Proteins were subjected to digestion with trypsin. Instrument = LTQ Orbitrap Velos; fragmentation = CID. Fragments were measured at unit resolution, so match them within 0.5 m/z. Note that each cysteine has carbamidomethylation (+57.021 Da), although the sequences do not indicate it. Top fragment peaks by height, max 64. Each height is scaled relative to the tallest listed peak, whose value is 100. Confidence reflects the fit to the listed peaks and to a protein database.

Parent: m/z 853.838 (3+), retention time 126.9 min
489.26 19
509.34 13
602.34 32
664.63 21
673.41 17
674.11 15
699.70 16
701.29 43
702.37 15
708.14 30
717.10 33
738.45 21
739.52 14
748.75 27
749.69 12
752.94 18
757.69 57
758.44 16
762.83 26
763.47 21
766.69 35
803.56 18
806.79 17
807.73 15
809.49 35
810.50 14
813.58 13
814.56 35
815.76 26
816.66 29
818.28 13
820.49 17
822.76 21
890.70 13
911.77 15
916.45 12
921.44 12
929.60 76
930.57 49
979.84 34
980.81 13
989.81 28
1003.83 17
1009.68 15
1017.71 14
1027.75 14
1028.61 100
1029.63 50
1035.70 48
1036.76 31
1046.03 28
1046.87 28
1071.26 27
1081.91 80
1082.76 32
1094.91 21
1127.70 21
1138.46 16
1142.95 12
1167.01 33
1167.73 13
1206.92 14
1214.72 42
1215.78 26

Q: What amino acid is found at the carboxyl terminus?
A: Residue: lysine (K).

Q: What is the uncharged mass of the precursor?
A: The expression (m/z − 1.00728) × 3 evaluates to 2558.492 Da.

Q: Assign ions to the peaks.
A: {"489.26": "y4", "602.34": "y5 +I", "701.29": "y6 +V", "814.56": "y7 +L", "929.60": "y8 +D", "1028.61": "y9 +V", "1127.70": "y10 +V", "1214.72": "y11 +S", "813.58": "y15++", "911.77": "y17++ +VP", "989.81": "y18++ +R", "1046.03": "y19++ +L", "1081.91": "y20++ +A", "1138.46": "y21++ +I", "1167.01": "y22++ +G", "738.45": "b7", "1035.70": "b10 +VPT", "673.41": "b13++ +PNV", "717.10": "b14++ +S", "766.69": "b15++ +V", "979.84": "b19++", "1142.95": "b22++ +INV", "820.49": "b8-NH3", "702.37": "y6 isotope", "930.57": "y8 isotope", "1029.63": "y9 isotope", "1036.76": "b10 isotope", "1215.78": "y11 isotope"}

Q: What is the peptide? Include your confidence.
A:
  LNGIALRVPTPNVSVVDLVINVEK (almost certain, 99%)

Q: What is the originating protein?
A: Glyceraldehyde-3-phosphate dehydrogenase GAPB, chloroplastic (GAPB, P25857), residues 310 to 333; the same sequence is also encoded elsewhere (other genes: 2).

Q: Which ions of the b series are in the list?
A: b7, b10, b13, b14, b15, b19 and b22.